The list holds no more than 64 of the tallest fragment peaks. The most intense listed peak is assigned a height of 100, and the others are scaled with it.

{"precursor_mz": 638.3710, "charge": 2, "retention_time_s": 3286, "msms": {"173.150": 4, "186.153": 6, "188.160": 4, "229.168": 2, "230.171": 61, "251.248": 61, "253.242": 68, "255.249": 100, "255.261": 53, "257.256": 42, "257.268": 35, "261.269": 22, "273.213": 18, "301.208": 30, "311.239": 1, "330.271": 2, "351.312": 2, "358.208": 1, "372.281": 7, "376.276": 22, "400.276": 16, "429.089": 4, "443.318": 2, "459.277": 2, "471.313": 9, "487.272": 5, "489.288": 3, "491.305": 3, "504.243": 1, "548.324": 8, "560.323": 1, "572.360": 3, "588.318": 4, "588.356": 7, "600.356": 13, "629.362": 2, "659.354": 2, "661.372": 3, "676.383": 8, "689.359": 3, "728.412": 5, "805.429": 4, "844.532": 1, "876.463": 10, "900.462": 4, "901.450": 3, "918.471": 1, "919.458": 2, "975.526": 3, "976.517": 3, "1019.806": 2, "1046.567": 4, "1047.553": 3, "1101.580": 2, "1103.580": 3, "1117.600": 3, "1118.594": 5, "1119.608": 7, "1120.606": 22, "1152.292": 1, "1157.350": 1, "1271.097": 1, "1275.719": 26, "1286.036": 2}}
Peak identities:
mz,ion
376.276,y1
491.305,y2
548.324,y3
676.383,y4
805.429,y5
876.463,y6
975.526,y7
301.208,b1
400.276,b2
471.313,b3
600.356,b4
728.412,b5
900.462,b7
659.354,y4-NH3
273.213,a1
372.281,a2
443.318,a3
572.360,a4
629.362,p-H2O^2+
230.171,whole tag
ID: (tmt)-AVAEQGDK(tmt) - 0.99
Modifications: a TMT 6/10/11-plex tag on the N-terminus and a TMT 6/10/11-plex tag on K8
Monoisotopic mass: 1274.7236 Da
Protein match: Methionine--tRNA ligase, cytoplasmic (A0A3Q2GFU8)
Measured neutral mass: 1274.727 Da
Order not shown by the fragments: none

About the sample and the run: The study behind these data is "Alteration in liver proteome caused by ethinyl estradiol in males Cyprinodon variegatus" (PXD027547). The analysed material came from Cyprinodon variegatus. Sample details: run type: fraction series; material: liver; sex: male; TMT mix: 5 ethinyl estradiol 100 ng/L pools and 5 solvent control (DMSO) pools; time: 7 days exposure. The enzyme used for digestion was trypsin. Instrument for these spectra: LTQ Orbitrap Elite.